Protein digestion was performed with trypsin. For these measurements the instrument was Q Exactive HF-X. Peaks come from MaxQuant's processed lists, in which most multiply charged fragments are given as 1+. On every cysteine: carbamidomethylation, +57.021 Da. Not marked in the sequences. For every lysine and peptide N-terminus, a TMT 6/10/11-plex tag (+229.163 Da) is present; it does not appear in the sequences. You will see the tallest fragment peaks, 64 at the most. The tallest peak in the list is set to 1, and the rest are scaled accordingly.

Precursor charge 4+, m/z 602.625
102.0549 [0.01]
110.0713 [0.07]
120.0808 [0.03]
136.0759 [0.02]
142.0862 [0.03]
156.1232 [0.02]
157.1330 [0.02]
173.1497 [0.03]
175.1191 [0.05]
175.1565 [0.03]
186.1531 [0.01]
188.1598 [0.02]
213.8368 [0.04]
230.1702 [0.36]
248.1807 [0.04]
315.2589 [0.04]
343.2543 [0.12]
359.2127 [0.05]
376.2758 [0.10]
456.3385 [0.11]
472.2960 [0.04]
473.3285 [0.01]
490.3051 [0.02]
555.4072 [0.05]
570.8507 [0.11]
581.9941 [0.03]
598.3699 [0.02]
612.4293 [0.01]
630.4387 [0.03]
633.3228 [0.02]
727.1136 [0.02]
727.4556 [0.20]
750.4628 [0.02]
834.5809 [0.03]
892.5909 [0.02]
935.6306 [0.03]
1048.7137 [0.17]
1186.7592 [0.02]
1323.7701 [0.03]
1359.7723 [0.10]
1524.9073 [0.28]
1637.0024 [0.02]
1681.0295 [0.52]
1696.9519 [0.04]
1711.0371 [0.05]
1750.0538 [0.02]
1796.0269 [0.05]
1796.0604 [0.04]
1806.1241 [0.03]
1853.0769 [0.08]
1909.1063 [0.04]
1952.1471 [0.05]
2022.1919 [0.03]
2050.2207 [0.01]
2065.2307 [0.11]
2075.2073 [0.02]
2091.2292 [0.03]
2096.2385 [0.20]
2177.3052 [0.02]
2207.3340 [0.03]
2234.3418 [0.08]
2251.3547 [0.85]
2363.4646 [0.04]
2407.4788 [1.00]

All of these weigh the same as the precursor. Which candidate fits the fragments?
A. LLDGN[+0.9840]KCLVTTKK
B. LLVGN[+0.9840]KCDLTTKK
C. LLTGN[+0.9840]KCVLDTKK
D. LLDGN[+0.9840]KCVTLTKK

B - LLVGN[+0.9840]KCDLTTKK. The number of matched b and y ions is 7 for A, 16 for B, 6 for C and 8 for D.

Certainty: 99%
Interpreted peaks:
2407.4788: precursor
1681.0295: y8
230.1702: cleaved tag
727.4556: b5
1048.7137: y5
343.2543: b1
2065.2307: y12
456.3385: b2
376.2758: y1
1359.7723: b8
1853.0769: y10
1952.1471: y11
555.4072: b3
315.2589: a1
1796.0604: y9
935.6306: y4
1323.7701: y7
834.5809: y3
598.3699: precursor-NH3++++
633.3228: int. N[+0.9840]KC
612.4293: b4